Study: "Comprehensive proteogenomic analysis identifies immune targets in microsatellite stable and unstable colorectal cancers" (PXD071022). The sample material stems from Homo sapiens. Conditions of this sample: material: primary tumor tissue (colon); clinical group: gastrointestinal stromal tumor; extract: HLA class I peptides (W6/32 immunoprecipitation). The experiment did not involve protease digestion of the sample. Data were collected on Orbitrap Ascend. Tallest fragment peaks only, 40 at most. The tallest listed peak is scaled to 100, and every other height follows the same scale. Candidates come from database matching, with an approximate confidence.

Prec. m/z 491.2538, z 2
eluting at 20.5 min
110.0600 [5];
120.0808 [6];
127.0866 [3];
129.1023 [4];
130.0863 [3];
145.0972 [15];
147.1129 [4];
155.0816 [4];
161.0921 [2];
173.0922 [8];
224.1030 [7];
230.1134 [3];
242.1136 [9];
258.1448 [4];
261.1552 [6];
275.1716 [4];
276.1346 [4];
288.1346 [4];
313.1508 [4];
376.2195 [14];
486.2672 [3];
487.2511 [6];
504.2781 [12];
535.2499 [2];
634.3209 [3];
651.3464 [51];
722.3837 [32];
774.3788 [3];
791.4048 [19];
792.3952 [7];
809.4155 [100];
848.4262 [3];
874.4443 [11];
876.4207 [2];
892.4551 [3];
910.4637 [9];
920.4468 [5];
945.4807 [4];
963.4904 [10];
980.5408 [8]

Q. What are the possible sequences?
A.
  ATSAFQTQK (99%)

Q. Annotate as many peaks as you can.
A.
m/z 120.0808: imm. F
m/z 129.1023: y1-H2O
m/z 130.0863: y1-NH3
m/z 145.0972: a2
m/z 147.1129: y1
m/z 155.0816: b2-H2O
m/z 173.0922: b2
m/z 230.1134: int QT
m/z 242.1136: b3-H2O
m/z 258.1448: y2-NH3
m/z 275.1716: y2
m/z 276.1346: int FQ
m/z 313.1508: b4-H2O
m/z 376.2195: y3
m/z 486.2672: y4-H2O
m/z 487.2511: y4-NH3
m/z 504.2781: y4
m/z 634.3209: y5-NH3
m/z 651.3464: y5
m/z 722.3837: y6
m/z 791.4048: y7-H2O
m/z 792.3952: y7-NH3
m/z 809.4155: y7
m/z 892.4551: y8-H2O
m/z 910.4637: y8

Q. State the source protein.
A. Retinoblastoma-associated protein (RB1, P06400), residues 632 to 640.

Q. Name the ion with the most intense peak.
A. That peak, m/z 809.4155, is y7: the last 7 residues (SAFQTQK), charge 1+.